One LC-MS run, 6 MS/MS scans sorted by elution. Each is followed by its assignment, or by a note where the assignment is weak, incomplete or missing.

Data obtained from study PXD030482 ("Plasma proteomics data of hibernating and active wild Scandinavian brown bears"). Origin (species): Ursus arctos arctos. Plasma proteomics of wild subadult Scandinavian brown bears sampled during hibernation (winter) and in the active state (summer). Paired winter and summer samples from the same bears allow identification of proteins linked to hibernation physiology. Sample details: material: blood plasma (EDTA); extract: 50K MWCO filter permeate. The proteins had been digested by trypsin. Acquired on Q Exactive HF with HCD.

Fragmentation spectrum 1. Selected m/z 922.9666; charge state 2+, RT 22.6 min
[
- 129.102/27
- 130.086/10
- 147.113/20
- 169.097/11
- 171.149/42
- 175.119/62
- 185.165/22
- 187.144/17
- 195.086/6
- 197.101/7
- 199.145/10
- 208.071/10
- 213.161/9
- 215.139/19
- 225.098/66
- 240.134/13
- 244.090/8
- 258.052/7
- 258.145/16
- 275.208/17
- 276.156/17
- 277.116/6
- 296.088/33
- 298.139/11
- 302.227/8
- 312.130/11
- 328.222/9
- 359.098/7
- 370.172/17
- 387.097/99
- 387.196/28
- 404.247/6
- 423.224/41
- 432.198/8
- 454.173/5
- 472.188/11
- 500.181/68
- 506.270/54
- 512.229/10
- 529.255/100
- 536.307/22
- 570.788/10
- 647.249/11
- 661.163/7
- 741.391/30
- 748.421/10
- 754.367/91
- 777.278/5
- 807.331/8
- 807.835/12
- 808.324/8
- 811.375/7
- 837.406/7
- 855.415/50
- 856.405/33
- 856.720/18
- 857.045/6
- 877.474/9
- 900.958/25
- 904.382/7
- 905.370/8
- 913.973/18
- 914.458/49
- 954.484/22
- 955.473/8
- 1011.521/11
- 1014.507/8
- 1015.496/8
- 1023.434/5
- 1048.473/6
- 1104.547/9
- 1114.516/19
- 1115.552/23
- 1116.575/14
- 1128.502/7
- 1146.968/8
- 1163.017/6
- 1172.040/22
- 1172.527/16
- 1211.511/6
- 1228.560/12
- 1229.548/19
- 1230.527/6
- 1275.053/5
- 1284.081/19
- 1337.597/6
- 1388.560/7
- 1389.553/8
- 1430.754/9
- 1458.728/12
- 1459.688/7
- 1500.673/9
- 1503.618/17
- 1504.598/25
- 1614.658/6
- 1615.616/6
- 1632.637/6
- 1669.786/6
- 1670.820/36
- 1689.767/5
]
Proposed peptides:
  TIIYNNN(+0.98)NRPSGIPDR 55%
Fragment annotation:
175.119: y1
187.144: a2
215.139: b2
240.134: internal SGI-H2O
258.145: internal SGI
328.222: b3
370.172: y3-NH3
387.196: y3
506.270: y9++
741.391: y7
913.973: p-H2O++
914.458: p-NH3++
1011.521: y9
1104.547: b9
1337.597: y12-NH3
1458.728: b13
1500.673: y13-NH3
1670.820: b15

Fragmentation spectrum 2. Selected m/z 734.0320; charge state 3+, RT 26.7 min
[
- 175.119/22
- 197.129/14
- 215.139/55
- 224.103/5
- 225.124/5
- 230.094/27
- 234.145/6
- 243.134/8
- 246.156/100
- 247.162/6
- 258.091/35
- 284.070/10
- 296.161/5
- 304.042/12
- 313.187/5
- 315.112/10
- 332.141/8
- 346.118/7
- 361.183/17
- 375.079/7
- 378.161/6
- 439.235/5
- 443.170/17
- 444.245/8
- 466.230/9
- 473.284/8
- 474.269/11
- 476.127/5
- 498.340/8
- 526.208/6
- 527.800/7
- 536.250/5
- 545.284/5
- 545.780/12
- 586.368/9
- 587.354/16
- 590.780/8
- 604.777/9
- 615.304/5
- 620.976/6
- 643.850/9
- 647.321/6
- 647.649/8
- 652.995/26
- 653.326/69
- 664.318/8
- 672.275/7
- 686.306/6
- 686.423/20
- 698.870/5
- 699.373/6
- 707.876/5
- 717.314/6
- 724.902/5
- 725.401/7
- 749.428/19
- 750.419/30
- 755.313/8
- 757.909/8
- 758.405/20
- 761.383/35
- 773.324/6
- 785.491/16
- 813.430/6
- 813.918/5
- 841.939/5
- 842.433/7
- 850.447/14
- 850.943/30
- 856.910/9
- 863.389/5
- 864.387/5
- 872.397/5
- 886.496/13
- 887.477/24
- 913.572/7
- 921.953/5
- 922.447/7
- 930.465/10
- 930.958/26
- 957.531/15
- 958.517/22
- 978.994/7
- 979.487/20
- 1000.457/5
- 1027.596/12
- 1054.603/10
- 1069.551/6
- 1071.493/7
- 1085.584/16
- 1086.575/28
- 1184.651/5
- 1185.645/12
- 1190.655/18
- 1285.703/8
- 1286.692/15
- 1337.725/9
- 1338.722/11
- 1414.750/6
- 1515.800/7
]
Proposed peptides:
  ELPC(+57.02)GQTQTVQAHYILN(+0.98)AR 99%
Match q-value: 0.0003
Fragment annotation:
175.119: y1
215.139: a2
225.124: b2-H2O
243.134: b2
246.156: y2
258.091: internal PC(+57.02)
315.112: internal PC(+57.02)G
346.118: internal C(+57.02)GQ
361.183: y3
443.170: internal PC(+57.02)GQ
444.245: y7++
474.269: y4
587.354: y5
620.976: y16+++
643.850: y11++
653.326: y17+++
698.870: y12-H2O++
699.373: y12-H2O++ 13C
707.876: y12++
750.419: y6
758.405: y13++
813.430: y14-H2O++
813.918: y14-NH3++
841.939: y15-H2O++
842.433: y15-NH3++
850.943: y15++
887.477: y7
921.953: y16-H2O++
922.447: y16-NH3++
930.958: y16++
958.517: y8
979.487: y17++
1069.551: y9-NH3
1086.575: y9
1185.645: y10
1286.692: y11
1414.750: y12
1515.800: y13

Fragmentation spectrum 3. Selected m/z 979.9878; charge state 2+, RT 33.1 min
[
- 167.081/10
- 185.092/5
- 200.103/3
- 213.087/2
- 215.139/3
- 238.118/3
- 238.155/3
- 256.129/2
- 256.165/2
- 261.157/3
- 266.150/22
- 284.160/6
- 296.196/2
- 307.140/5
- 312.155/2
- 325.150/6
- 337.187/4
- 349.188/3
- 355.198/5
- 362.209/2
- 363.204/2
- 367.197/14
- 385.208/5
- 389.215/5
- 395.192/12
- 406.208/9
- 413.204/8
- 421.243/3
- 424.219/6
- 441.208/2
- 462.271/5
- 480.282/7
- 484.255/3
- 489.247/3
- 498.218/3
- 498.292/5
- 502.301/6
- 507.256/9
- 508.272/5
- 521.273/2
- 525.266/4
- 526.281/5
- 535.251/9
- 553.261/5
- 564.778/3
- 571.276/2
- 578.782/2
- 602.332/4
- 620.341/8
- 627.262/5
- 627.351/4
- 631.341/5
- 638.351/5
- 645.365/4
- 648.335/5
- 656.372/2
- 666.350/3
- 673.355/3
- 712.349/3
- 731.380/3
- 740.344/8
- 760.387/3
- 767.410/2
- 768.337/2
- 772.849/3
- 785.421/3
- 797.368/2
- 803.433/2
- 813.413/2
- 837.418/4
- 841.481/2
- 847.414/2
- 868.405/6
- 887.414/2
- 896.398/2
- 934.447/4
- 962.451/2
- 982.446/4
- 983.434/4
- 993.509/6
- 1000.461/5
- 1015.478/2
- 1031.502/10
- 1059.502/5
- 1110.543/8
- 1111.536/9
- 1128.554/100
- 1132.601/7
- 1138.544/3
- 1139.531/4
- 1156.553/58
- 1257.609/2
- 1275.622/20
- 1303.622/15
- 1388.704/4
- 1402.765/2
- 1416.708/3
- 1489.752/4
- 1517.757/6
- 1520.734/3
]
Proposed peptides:
  SAPSVT(+27.99)LFPPSSEELGANK 50%
  SAPSVTLFPPSS(+27.99)EELGANK 15%
  SAPS(+27.99)VTLFPPSSEELGANK 15%
Fragment annotation (first sequence):
238.118: b3-H2O
256.129: b3
261.157: y2
266.150: internal PSV-H2O
284.160: internal PSV
325.150: b4-H2O
355.198: internal APSV
389.215: y4
413.204: internal PSVT(+27.99)
424.219: b5-H2O
498.218: internal PPSSE
502.301: y5
507.256: y10-H2O++
553.261: b6-H2O
564.778: y11++
571.276: b6
627.262: internal PPSSEE
631.341: y6
666.350: b7-H2O
673.355: internal PSVT(+27.99)LF
760.387: y7
813.413: b8-H2O
847.414: y8
934.447: y9
1031.502: y10
1110.543: y11-H2O
1111.536: y11-NH3
1128.554: y11
1257.609: y12-H2O
1275.622: y12
1388.704: y13
1517.757: y14

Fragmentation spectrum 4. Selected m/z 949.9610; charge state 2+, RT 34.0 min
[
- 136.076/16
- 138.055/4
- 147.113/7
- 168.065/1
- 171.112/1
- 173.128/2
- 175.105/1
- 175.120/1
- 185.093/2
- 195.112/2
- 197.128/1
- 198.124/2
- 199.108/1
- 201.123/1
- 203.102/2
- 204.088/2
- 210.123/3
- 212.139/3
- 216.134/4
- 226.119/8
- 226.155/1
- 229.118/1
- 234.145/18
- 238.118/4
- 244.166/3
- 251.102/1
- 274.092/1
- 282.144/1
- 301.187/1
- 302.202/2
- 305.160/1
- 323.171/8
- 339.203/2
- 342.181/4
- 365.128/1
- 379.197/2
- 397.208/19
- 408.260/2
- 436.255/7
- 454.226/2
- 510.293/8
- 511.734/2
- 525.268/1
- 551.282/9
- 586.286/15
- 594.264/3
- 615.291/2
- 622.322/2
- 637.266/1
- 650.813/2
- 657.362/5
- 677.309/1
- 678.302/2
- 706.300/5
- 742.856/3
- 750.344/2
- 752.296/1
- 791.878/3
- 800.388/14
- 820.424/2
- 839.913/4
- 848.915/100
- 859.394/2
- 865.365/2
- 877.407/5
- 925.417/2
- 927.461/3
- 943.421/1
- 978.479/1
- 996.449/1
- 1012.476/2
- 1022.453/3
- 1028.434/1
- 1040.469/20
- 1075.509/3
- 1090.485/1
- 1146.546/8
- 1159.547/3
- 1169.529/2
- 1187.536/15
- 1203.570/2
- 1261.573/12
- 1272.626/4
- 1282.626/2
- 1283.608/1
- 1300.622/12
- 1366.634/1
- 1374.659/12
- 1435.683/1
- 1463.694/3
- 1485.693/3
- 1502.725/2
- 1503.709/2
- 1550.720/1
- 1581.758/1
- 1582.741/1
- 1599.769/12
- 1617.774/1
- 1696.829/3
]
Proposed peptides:
  TTPPQLDAD(-18.01)GTYFLYSK 75%
  TTPPQLDADGT(-18.01)YFLYSK 15%
Fragment annotation (first sequence):
136.076: Y immonium
147.113: y1
171.112: internal TP-CO
175.105: a2
185.093: b2-H2O
195.112: internal PP
198.124: internal PQ-CO
199.108: internal TP
201.123: internal LD-CO
203.102: b2
216.134: y2-H2O
226.119: internal PQ
229.118: internal LD
234.145: y2
251.102: internal YS
282.144: b3-H2O
323.171: internal PPQ
339.203: internal PQL
379.197: b4-H2O
397.208: b4
436.255: internal PPQL
454.226: internal PQLD
510.293: y4
525.268: b5
551.282: internal PPQLD
622.322: internal PPQLDA
657.362: y5
742.856: y13-H2O++
791.878: y14-NH3++
800.388: y14++
820.424: y6
839.913: y15-H2O++
848.915: y15++
1075.509: y9
1146.546: y10
1261.573: y11
1374.659: y12
1485.693: b14-NH3
1502.725: b14
1581.758: y14-H2O
1582.741: y14-NH3
1599.769: y14
1696.829: y15

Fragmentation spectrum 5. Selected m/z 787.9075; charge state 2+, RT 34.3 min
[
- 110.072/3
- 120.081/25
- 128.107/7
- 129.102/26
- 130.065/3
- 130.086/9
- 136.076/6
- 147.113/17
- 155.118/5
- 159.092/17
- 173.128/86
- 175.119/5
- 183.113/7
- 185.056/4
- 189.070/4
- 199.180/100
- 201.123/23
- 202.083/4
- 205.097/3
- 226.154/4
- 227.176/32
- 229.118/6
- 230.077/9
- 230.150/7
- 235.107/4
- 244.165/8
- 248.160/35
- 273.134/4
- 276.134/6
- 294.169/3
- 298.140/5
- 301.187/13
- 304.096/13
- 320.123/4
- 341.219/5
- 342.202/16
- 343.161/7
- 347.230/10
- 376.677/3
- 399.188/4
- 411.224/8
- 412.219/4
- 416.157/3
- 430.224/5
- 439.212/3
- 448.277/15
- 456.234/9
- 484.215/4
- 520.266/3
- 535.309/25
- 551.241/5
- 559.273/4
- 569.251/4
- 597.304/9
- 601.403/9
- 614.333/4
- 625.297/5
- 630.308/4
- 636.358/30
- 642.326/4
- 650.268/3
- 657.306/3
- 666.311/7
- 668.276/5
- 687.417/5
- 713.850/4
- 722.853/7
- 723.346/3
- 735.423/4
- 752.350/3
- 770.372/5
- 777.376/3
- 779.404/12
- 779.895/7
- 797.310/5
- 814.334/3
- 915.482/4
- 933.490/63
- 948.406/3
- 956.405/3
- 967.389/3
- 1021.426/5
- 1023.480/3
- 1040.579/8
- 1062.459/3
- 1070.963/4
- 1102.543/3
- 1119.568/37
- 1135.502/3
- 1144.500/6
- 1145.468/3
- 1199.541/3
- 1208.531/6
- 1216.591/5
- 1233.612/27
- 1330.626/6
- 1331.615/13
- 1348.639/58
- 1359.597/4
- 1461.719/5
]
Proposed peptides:
  LLDNWD(-18.01)SLTSTVTK 45%
  LLDNWDS(-18.01)LTSTVTK 40%
Fragment annotation (first sequence):
129.102: y1-H2O
130.086: y1-NH3
147.113: y1
159.092: W immonium
173.128: internal SL-CO
183.113: internal SL-H2O
185.056: internal D(-18.01)S
199.180: a2
201.123: internal SL
202.083: internal DN-CO
227.176: b2
229.118: internal LD
230.077: internal DN
230.150: y2-H2O
248.160: y2
298.140: internal D(-18.01)SL
342.202: b3
343.161: internal LDN
347.230: y3
399.188: internal D(-18.01)SLT
416.157: internal DNW
448.277: y4
535.309: y5
614.333: a5
625.297: b5-NH3
636.358: y6
642.326: b5
666.311: y12-NH3++
722.853: y13-NH3++
915.482: y9-H2O
933.490: y9
1023.480: b9-NH3
1102.543: y10-NH3
1119.568: y10
1216.591: y11-NH3
1233.612: y11
1330.626: y12-H2O
1331.615: y12-NH3
1348.639: y12
1461.719: y13

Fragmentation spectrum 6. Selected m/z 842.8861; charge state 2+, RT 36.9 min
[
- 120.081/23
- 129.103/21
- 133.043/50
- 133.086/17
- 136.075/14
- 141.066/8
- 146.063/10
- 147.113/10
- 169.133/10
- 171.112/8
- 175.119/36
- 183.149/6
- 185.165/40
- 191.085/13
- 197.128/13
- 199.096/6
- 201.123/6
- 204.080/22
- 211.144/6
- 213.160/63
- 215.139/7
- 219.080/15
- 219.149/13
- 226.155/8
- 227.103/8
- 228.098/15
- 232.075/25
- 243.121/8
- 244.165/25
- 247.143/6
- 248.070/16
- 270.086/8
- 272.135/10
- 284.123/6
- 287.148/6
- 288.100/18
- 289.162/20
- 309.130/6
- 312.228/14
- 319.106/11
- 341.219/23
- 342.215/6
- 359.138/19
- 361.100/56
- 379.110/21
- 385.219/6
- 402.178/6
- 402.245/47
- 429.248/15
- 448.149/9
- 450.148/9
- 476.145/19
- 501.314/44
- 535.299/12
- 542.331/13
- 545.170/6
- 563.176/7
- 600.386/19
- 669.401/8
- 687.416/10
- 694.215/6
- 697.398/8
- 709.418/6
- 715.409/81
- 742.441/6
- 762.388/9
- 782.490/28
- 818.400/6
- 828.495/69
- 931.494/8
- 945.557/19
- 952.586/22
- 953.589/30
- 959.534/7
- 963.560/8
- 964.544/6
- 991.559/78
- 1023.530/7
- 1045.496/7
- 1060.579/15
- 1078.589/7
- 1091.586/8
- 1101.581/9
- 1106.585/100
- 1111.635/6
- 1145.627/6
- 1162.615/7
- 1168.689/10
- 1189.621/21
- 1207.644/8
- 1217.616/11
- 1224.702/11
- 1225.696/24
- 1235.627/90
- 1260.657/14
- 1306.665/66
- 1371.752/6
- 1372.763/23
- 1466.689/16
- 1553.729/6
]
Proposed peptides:
  MSC(+57.02)AEDYLS(+27.99)VVLNR 90%
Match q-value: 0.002
Fragment annotation:
133.043: C(cam) immonium
136.075: Y immonium
175.119: y1
185.165: internal VL-CO
191.085: a2
204.080: internal C(+57.02)A-CO
213.160: internal VL
219.080: b2
232.075: internal C(+57.02)A
248.070: internal SC(+57.02)
272.135: y2-NH3
289.162: y2
312.228: internal VVL
319.106: internal SC(+57.02)A
361.100: b3-H2O
379.110: b3
385.219: y3-NH3
402.245: y3
448.149: internal SC(+57.02)AE
450.148: b4
476.145: internal C(+57.02)AED
501.314: y4
600.386: y5
694.215: b6
697.398: y6-H2O
715.409: y6
828.495: y7
991.559: y8
1106.585: y9
1217.616: y10-H2O
1235.627: y10
1306.665: y11
1466.689: y12
1553.729: y13